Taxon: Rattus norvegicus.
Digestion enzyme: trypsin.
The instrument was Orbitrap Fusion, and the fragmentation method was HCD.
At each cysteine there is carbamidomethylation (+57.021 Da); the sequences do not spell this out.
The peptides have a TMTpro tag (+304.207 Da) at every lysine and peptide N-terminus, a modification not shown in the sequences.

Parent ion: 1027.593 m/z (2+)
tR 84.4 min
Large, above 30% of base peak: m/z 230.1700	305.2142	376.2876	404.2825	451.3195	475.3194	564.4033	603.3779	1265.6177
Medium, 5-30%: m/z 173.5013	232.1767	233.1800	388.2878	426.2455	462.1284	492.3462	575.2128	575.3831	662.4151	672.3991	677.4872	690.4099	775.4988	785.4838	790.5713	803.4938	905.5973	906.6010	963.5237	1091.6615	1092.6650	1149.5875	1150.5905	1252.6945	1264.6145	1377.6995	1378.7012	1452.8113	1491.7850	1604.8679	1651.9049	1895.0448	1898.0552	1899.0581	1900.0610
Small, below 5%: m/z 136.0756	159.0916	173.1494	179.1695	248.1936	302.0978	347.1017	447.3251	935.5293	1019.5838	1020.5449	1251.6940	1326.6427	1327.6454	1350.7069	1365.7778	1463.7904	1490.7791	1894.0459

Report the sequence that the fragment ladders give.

The precursor sits at m/z 1027.593 with charge 2+, so the neutral mass is 2053.171 Da.

Starting from water plus a proton (19.018), the y series reads from the C-terminus:
y1 451.3195: +432.3017 = K(+304.21)
y2 564.4033: +113.0838 = L/I
y3 677.4872: +113.0839 = L/I
y4 790.5713: +113.0841 = L/I
y5 905.5973: +115.0260 = D
y(n) 1091.6615: +186.0642 = tentatively W, or A + D, or E + G, order unknown
y(n) 1251.6940: +160.0325 = C(+57.02)
Last y ion to MH+: 802.48 = a gap, not read here

The b series is read from the N-terminus and starts from a proton (1.007):
b1 404.2825: +403.2752 = V with the terminal +304.21
b2 475.3194: +71.0369 = A
b3 603.3779: +128.0585 = Q
b4 690.4099: +87.0320 = S
b5 803.4938: +113.0839 = L/I
b6 963.5237: +160.0299 = C(+57.02)
b7 1020.5449: +57.0212 = G
b8 1149.5875: +129.0426 = E
b9 1264.6145: +115.0270 = D
b10 1377.6995: +113.0850 = L/I
b11 1490.7791: +113.0796 = L/I
From the last b ion to the whole peptide (MH+ - H2O): 545.39 = tentatively K(+304.21) + L/I, order unknown

So the match is VAQSLCGEDLIIK, and its mass works out to 2053.174 Da. These steps cannot tell L from I.

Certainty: very high
What each peak is:
451.32 → y1
564.40 → y2
677.49 → y3
790.57 → y4
905.60 → y5
1091.66 → y7
1251.69 → y8
404.28 → b1
475.32 → b2
603.38 → b3
690.41 → b4
803.49 → b5
963.52 → b6
1020.54 → b7
1149.59 → b8
1264.61 → b9
1377.70 → b10
1490.78 → b11
672.40 → b4-H2O
785.48 → b5-H2O
376.29 → a1
447.33 → a2
575.38 → a3
662.42 → a4
775.50 → a5
935.53 → a6
302.10 → internal GED
347.10 → internal CGE
462.13 → internal CGED
305.21 → whole tag
906.60 → y5 iso1
1265.62 → b9 iso1